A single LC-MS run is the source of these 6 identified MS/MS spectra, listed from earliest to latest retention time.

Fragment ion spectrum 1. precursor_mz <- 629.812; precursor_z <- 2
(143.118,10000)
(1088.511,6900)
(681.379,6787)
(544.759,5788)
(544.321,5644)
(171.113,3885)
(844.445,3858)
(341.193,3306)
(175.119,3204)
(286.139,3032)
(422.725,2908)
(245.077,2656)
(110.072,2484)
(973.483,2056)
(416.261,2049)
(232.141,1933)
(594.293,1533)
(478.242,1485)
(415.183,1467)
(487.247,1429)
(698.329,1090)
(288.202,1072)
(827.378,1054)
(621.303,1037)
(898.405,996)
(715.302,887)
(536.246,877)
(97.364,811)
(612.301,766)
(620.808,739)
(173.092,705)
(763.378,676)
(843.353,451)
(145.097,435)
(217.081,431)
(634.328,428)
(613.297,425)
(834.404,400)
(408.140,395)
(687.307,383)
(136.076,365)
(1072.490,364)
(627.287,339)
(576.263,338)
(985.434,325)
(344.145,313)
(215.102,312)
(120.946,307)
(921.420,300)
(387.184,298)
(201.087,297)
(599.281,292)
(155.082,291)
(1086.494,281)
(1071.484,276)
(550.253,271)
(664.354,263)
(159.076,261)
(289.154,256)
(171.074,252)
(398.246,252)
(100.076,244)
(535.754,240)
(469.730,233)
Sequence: AVDEYHQQLR
ID confidence: 0.99
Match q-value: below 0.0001; Residues whose order the peaks leave open: none
Ions assigned: {"y1": 175.119, "y2": 288.202, "y3": 416.261, "y4": 544.321, "y5": 681.379, "y5++": 341.193, "y6": 844.445, "y6++": 422.725, "y7": 973.483, "y7++": 487.247, "y8": 1088.511, "y8++": 544.759, "y9++": 594.293, "b2": 171.113, "b3": 286.139, "b4": 415.183, "b6": 715.302, "y5-NH3": 664.354, "y7-H2O++": 478.242, "y8-NH3": 1071.484, "y8-H2O++": 535.754, "y8-NH3++": 536.246, "a2": 143.118, "a4": 387.184, "a6": 687.307, "prec-H2O++": 620.808, "prec-NH3++": 621.303, "int(VD)": 215.102, "int(DE-CO)": 217.081, "int(DE)": 245.077, "int(VDE)": 344.145, "int(DEY)": 408.140, "H immonium": 110.072, "Y immonium": 136.076, "y8-NH3 isotope": 1072.490}
Further peaks fit a co-eluting peptide: ATTSAEAAM[Oxidation]AYR/2 at m/z 629.79, with b2 173.092, y5 627.287, y6 698.329, y8 898.405, y9 985.434, y10 1086.494

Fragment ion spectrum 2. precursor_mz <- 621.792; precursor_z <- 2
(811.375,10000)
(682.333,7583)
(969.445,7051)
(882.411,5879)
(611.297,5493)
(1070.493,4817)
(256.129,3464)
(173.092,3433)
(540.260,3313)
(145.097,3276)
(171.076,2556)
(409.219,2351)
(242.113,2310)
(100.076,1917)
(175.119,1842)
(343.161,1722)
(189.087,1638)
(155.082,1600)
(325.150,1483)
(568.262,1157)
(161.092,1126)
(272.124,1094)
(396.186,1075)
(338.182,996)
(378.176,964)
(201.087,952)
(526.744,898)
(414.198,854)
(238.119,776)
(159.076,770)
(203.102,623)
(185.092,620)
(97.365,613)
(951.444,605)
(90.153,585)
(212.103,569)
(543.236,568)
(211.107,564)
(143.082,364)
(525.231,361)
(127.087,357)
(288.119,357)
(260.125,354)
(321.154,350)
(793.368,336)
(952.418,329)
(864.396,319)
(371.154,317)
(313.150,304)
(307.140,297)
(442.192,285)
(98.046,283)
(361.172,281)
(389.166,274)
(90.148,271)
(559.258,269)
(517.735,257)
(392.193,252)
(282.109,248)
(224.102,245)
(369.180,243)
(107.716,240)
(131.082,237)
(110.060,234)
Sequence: ATTSAEAAMAYR
ID confidence: 0.99
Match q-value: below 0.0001; Residues whose order the peaks leave open: A1-T2
Ions assigned: {"y1": 175.119, "y2": 338.182, "y3": 409.219, "y4": 540.260, "y5": 611.297, "y6": 682.333, "y7": 811.375, "y8": 882.411, "y9": 969.445, "y10": 1070.493, "b2": 173.092, "b4": 361.172, "y2-NH3": 321.154, "y3-NH3": 392.193, "y7-H2O": 793.368, "y8-H2O": 864.396, "y9-NH3": 952.418, "y10-H2O++": 526.744, "b2-H2O": 155.082, "b3-H2O": 256.129, "b4-H2O": 343.161, "b5-H2O": 414.198, "b6-H2O": 543.236, "a2": 145.097, "int(SA-CO)": 131.082, "int(AA)": 143.082, "int(SA)": 159.076, "int(TS-CO)": 161.092, "int(TS-H2O)": 171.076, "int(TT-H2O)": 185.092, "int(TS)": 189.087, "int(AE)": 201.087, "int(TT)": 203.102, "int(TSA-H2O)": 242.113, "int(TSA)": 260.125, "int(AEA)": 272.124, "int(SAE)": 288.119, "int(TSAE)": 389.166}

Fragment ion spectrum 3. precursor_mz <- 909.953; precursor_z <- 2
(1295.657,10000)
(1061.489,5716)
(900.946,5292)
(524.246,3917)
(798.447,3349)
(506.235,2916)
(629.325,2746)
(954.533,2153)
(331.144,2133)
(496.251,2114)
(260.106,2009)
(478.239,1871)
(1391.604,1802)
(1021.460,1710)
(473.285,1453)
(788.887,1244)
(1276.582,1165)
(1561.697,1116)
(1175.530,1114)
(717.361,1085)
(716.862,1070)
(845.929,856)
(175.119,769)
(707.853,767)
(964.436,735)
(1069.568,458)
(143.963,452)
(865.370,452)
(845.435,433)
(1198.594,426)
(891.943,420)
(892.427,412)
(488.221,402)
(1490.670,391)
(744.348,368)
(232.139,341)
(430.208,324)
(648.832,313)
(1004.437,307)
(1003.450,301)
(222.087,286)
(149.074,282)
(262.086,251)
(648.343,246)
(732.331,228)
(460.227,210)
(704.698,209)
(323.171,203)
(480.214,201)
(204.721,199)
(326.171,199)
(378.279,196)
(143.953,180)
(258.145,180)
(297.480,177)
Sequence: EIGSHPEDGVPVEAGIGR
ID confidence: 0.99
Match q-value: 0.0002; Residues whose order the peaks leave open: G3-S4, G9-V10, P11-E13, A14-I16
Ions assigned: {"y1": 175.119, "y2": 232.139, "y5": 473.285, "y8": 798.447, "y10": 954.533, "y11": 1069.568, "y12": 1198.594, "y13": 1295.657, "y13++": 648.343, "y14++": 716.862, "y16++": 788.887, "y17++": 845.435, "b5": 524.246, "b8": 865.370, "b10": 1021.460, "y14-H2O++": 707.853, "b5-H2O": 506.235, "b7-H2O": 732.331, "b10-H2O": 1003.450, "a5": 496.251, "prec-H2O++": 900.946, "int(IGS)": 258.145, "int(PVE)": 326.171, "y14++ isotope": 717.361}

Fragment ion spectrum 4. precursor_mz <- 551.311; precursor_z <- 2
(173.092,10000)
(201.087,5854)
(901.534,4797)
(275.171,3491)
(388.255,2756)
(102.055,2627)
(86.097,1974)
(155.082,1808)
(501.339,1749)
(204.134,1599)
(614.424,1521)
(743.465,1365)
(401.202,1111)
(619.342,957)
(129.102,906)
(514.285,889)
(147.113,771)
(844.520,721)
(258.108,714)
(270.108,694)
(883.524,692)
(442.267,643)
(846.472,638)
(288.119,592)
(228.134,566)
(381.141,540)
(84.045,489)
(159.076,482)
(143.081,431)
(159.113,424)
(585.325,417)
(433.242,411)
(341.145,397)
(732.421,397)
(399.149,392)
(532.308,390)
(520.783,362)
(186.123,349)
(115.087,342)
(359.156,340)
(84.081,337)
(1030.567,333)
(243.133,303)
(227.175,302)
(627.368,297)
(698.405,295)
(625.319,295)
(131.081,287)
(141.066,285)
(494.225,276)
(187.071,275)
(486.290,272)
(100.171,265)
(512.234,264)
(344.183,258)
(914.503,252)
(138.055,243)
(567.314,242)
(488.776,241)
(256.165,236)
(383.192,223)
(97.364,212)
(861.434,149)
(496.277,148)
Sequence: AEGTELIIAGK
ID confidence: 0.99
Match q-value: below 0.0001; Residues whose order the peaks leave open: A1-E2
Ions assigned: {"y1": 147.113, "y2": 204.134, "y3": 275.171, "y4": 388.255, "y5": 501.339, "y6": 614.424, "y7": 743.465, "y8": 844.520, "y9": 901.534, "b2": 201.087, "b3": 258.108, "b4": 359.156, "y1-H2O": 129.102, "y2-H2O": 186.123, "y9-H2O": 883.524, "y9-H2O++": 442.267, "b4-H2O": 341.145, "a2": 173.092, "int(GT-CO)": 131.081, "int(GT-H2O)": 141.066, "int(GT)": 159.076, "int(EG)": 187.071, "int(LI)": 227.175, "int(EL)": 243.133, "int(EGT-H2O)": 270.108, "int(EGT)": 288.119, "int(TEL)": 344.183, "int(GTEL)": 401.202, "E-H2O immonium": 84.045, "K-NH3 immonium": 84.081, "L/I immonium": 86.097, "E immonium": 102.055}
Further peaks fit a co-eluting peptide: AALNLSVAGASK/2 at m/z 551.32, with b2 143.081, b3 256.165, y5 433.242, y6 532.308, y7 619.342, y8 732.421, y9 846.472

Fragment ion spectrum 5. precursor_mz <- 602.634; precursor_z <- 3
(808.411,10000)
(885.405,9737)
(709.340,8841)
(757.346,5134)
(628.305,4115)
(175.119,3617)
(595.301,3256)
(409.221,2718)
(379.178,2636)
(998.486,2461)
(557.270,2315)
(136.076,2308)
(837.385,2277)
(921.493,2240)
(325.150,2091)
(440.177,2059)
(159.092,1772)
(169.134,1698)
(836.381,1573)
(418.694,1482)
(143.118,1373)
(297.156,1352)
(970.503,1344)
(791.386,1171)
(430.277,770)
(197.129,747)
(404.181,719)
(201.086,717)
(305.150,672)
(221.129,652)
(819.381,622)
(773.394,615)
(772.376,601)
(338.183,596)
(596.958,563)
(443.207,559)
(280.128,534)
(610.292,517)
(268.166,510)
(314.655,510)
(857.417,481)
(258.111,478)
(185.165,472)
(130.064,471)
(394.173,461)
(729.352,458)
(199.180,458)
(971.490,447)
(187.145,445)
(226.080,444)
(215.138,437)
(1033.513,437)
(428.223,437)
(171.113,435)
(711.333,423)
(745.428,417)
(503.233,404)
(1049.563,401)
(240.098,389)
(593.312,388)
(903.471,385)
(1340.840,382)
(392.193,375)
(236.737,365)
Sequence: ARAEEAEQIVNWAYR
ID confidence: 0.99
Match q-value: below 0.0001; Residues whose order the peaks leave open: A1-E4
Ions assigned: {"y1": 175.119, "y2": 338.183, "y3": 409.221, "y4": 595.301, "y5": 709.340, "y6": 808.411, "y7": 921.493, "y8": 1049.563, "b4": 428.223, "b5": 557.270, "b6": 628.305, "b6++": 314.655, "b7": 757.346, "b7++": 379.178, "b8": 885.405, "b8++": 443.207, "b9": 998.486, "y3-NH3": 392.193, "y6-NH3": 791.386, "b6-H2O": 610.292, "a7": 729.352, "a8": 857.417, "prec-NH3+++": 596.958, "int(AE)": 201.086, "int(EQ-H2O)": 240.098, "int(EQ)": 258.111, "Y immonium": 136.076, "W immonium": 159.092}

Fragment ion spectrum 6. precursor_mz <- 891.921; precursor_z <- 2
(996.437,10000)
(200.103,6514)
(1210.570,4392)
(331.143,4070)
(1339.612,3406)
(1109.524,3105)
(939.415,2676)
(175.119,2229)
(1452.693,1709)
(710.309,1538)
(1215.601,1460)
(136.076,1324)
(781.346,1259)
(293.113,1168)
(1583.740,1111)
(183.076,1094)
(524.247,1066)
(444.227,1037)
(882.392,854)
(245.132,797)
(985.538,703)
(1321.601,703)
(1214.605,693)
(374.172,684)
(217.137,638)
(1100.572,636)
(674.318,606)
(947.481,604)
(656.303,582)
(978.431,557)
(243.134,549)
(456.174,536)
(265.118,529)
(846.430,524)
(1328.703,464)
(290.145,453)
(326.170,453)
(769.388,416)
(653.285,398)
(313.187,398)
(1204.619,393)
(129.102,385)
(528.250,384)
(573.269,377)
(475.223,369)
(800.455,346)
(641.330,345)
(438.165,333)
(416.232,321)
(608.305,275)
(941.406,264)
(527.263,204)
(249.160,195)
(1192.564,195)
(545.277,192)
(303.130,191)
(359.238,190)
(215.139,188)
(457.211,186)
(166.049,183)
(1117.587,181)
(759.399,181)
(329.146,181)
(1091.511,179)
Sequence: AQMLETLGGTAGESFDR
ID confidence: 0.99
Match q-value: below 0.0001; Residues whose order the peaks leave open: A1-Q2, S14-F15
Ions assigned: {"y1": 175.119, "y2": 290.145, "y4": 524.247, "y5": 653.285, "y6": 710.309, "y7": 781.346, "y8": 882.392, "y9": 939.415, "y10": 996.437, "y11": 1109.524, "y12": 1210.570, "y13": 1339.612, "y14": 1452.693, "y15": 1583.740, "b2": 200.103, "b3": 331.143, "b4": 444.227, "b5": 573.269, "b6": 674.318, "y10-H2O": 978.431, "y11-H2O": 1091.511, "y12-H2O": 1192.564, "y13-H2O": 1321.601, "b2-NH3": 183.076, "b6-H2O": 656.303, "b7-H2O": 769.388, "a4": 416.232, "a5": 545.277, "int(TL)": 215.139, "int(ML-CO)": 217.137, "int(LE)": 243.134, "int(ML)": 245.132, "int(MLE)": 374.172, "int(MLET)": 475.223}
Further peaks fit a co-eluting peptide: EYYINDGGAQVDVLAR/2 at m/z 891.94, with b2 293.113, y3 359.238, b3 456.174, y10 985.538, y11 1100.572, y12 1214.605

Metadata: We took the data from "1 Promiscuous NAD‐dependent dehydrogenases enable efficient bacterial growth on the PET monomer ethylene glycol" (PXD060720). Organism: Paracoccus denitrificans SD1. Cell pellets lysed in detergent with heat and sonication, reduced (TCEP), alkylated (iodoacetamide), SP3 cleanup and tryptic digest, C18 desalting; nanoLC C18 reversed-phase, Orbitrap, data-independent acquisition. The sample: material: cells. Digestion: trypsin. Instrument: Orbitrap Exploris 480; fragmentation: HCD.